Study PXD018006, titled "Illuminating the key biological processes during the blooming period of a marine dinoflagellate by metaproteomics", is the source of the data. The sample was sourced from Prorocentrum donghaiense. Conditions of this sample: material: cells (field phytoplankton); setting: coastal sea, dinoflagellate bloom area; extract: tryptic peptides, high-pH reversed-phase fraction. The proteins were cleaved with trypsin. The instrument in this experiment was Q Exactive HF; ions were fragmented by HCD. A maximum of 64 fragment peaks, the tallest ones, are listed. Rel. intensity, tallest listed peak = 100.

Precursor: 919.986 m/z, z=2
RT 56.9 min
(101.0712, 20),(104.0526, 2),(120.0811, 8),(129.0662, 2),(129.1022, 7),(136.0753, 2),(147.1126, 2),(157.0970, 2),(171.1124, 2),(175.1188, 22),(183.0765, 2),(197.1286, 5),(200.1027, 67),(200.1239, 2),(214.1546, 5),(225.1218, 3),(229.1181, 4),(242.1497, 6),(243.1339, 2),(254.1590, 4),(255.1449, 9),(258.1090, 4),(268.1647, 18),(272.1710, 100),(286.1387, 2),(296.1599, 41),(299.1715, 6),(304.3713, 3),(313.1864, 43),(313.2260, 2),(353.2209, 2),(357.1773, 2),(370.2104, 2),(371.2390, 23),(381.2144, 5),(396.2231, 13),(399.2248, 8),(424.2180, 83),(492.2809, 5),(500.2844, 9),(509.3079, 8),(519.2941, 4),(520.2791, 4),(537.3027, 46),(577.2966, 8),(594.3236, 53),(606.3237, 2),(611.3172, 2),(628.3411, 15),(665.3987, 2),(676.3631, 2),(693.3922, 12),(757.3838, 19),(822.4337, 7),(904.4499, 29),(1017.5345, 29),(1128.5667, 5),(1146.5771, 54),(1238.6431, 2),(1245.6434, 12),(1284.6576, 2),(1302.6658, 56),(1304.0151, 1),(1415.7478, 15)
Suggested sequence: (pyro)-QLAQLGVELFEQEVPR
Chance of being right: 0.99
PTMs: cyclisation to pyroglutamate on the N-terminus; Chemical formula: C83H131N21O26; Monoisotopic mass: 1837.9574 Da; Explained intensity: 97%; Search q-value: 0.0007; From protein: Uncharacterized protein (PCOR1329_LOCUS68261, A0ABN9WPT9); Location: 80-95; Measured neutral mass: 1837.957 Da; Order taken from the database: Q1-L2
Peak labels:
Q immonium	101.0712
F immonium	120.0811
internal-GV-28	129.1022
internal-GV	157.0970
internal-LG	171.1124
y1	175.1188
a2	197.1286
internal-AQ	200.1027
internal-QL-28	214.1546
b2	225.1218
internal-VE	229.1181
internal-QL	242.1497
internal-EL	243.1339
y2-18	254.1590
y2-17	255.1449
internal-EQ	258.1090
a3	268.1647
y2	272.1710
internal-GVE	286.1387
b3	296.1599
internal-QLG	299.1715
internal-LAQ	313.1864
internal-QEV	357.1773
internal-AQLG	370.2104
y3	371.2390
a4	396.2231
internal-LGVE	399.2248
b4	424.2180
y4	500.2844
a5	509.3079
b5-18	519.2941
b5-17	520.2791
b5	537.3027
b6-17	577.2966
b6	594.3236
y5-17	611.3172
y5	628.3411
a7	665.3987
b7-17	676.3631
b7	693.3922
y6	757.3838
b8	822.4337
y7	904.4499
y8	1017.5345
y9-18	1128.5667
y9	1146.5771
y10	1245.6434
y11-18	1284.6576
y11	1302.6658
y12	1415.7478